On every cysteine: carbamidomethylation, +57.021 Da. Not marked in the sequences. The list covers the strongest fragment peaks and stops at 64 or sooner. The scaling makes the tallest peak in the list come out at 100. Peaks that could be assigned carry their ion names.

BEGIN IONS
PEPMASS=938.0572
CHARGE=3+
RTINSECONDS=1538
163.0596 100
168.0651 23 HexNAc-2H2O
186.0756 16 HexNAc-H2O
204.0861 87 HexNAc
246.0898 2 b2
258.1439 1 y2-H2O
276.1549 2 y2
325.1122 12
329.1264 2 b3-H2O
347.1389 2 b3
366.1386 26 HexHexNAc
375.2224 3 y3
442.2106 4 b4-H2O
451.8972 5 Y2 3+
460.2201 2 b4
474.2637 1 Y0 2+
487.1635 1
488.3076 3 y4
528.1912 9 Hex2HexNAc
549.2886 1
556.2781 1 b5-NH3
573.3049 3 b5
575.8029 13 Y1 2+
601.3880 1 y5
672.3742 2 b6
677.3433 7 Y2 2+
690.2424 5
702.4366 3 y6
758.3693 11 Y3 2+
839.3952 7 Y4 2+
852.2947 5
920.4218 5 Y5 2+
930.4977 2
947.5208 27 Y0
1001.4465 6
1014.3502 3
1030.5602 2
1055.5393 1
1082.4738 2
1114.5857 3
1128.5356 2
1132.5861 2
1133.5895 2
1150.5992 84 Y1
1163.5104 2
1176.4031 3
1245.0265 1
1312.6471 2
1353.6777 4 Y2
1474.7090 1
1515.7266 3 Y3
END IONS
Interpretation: N(HexNAc2Hex9)MTLLVEK [0.90]
PTMs: an N-glycan of composition HexNAc2Hex9 on N1
Formula: C111H190N12O68S
Calculated mass: 2811.1499 Da
Matched intensity: 69%
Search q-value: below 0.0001

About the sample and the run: The proteins had been digested by trypsin. Fragmentation was carried out by HCD.